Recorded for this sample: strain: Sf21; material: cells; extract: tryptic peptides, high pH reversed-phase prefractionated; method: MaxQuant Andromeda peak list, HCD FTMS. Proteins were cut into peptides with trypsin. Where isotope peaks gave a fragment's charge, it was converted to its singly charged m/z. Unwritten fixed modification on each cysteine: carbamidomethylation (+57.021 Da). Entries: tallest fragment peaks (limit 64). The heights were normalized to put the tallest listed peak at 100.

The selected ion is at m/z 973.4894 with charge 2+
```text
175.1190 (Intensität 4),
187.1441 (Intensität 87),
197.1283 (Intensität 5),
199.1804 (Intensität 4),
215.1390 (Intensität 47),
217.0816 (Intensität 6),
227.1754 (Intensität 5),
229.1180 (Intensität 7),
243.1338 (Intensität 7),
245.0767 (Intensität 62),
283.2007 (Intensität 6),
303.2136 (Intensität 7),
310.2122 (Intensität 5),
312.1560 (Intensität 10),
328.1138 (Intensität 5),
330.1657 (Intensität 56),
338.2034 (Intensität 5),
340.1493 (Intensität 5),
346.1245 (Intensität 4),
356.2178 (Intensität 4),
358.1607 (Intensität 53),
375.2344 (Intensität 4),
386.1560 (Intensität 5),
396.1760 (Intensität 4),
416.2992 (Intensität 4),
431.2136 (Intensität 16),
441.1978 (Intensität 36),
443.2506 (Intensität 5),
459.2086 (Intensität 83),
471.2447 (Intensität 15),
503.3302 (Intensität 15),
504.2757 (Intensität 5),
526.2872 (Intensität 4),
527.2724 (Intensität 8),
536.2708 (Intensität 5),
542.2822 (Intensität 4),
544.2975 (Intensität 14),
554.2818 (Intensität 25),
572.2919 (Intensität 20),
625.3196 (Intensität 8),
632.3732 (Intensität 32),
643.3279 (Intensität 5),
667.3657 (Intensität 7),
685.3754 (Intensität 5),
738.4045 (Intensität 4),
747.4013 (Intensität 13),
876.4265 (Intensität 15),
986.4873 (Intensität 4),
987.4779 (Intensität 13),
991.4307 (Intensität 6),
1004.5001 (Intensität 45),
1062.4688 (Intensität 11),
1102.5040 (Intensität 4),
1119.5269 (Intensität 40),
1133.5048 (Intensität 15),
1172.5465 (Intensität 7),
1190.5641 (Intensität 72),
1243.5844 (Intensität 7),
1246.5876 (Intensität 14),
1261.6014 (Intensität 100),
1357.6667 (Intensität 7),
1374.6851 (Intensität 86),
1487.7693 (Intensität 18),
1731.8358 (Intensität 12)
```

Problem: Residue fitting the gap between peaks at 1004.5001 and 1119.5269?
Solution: The gap equals 115.0268 and corresponds to aspartate (D), which has a residue mass of 115.0269.

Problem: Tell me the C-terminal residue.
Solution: The residue is lysine (K).

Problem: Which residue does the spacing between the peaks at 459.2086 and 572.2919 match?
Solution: Between the peaks lies a gap of 113.0833, matching leucine or isoleucine (L/I), for which the residue mass is 113.0841.

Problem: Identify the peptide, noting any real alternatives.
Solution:
1. TIDEILAADQEDESLRK, probability 99%

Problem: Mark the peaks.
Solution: 1261.6014 (y11), 187.1441 (a2), 1374.6851 (y12), 459.2086 (b4), 1190.5641 (y10), 245.0767 (int. DE), 330.1657 (b3), 358.1607 (int. IDE), 215.1390 (b2), 1004.5001 (y8), 1119.5269 (y9), 441.1978 (b4-H2O), 632.3732 (y5), 554.2818 (b5-H2O), 572.2919 (b5), 1487.7693 (y13), 431.2136 (a4), 503.3302 (y4), 471.2447 (int. IDEI), 544.2975 (a5), 747.4013 (y6), 987.4779 (y8-NH3), 1731.8358 (y15), 312.1560 (b3-H2O), 1243.5844 (y11-H2O), 1172.5465 (y10-H2O), 667.3657 (b6-H2O), 1357.6667 (y12-NH3), 243.1338 (int. EI), 303.2136 (y2), 229.1180 (int. ID), 217.0816 (int. ES), 197.1283 (b2-H2O), 227.1754 (int. IL), 340.1493 (int. IDE-H2O), 685.3754 (b6), 199.1804 (int. IL-CO), 986.4873 (y8-H2O), 1102.5040 (y9-NH3), 356.2178 (int. EIL), 738.4045 (b7-H2O), 416.2992 (y3)